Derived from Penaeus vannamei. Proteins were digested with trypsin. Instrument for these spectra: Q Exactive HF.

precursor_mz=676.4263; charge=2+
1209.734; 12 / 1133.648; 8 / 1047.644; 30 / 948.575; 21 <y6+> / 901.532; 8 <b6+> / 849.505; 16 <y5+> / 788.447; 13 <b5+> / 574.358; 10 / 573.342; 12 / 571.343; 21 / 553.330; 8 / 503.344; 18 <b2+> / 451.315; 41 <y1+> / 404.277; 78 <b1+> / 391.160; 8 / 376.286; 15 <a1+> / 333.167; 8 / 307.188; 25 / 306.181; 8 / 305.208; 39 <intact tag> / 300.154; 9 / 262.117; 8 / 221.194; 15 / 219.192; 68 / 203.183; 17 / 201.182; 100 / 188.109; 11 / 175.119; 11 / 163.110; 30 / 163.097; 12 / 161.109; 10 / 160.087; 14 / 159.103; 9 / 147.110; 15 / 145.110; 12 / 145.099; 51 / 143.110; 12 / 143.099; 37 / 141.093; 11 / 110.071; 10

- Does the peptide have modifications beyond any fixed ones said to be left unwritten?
  Yes. Modification entry: an iTRAQ 8-plex tag on the N-terminus and an iTRAQ 8-plex tag on K7.

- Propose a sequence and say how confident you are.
  [+304.2054]-VVGNNLK[+304.2054]
How sure: secure

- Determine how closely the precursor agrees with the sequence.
  Calculated m/z: 676.4295; error: -4.7 ppm.

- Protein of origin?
  Troponin H (C7M84_017087, A0A3R7PA33), residues 278 to 284; the same sequence is also encoded elsewhere (other genes: 1).

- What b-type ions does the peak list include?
  b1, b2, b5 and b6.

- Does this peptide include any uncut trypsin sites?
  None present.